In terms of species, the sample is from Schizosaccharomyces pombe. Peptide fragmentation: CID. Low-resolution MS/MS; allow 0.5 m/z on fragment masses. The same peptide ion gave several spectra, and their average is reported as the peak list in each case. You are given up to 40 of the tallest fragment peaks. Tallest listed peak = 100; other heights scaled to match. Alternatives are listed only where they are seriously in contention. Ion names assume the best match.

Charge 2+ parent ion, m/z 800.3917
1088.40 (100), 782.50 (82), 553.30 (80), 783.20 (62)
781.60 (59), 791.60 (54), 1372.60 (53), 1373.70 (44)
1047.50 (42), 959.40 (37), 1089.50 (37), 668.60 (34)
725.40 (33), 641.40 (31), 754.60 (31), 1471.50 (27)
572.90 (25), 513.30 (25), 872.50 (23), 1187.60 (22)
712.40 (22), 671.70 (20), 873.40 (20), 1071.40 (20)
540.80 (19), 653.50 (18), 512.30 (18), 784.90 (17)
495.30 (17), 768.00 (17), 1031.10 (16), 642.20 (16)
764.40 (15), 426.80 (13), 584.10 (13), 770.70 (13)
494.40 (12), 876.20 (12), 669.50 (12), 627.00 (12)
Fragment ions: 553.30 is y4 | 725.40 is y6 +GD | 872.50 is y7 +F | 959.40 is y8 +S | 1088.40 is y9 +E | 1187.60 is y10 +V | 1372.60 is y12 +NA | 512.30 is b5 | 641.40 is b6 +E | 1047.50 is b10 | 1071.40 is y9-NH3 | 494.40 is b5-H2O | 495.30 is b5-NH3 | 791.60 is precursor-H2O(2+) | 1089.50 is y9 13C | 1373.70 is y12 13C
Leading candidate: KVNAVESFGDYNTR [very high, 99%]
Chemical formula: C69H106N20O24
Matched intensity: 51%
Cleavages seen: 7 of 13
Protein's organism: Schizosaccharomyces pombe
Residues the ladder does not order: K1-V2, N3-A4, G9-D10, Y11-R14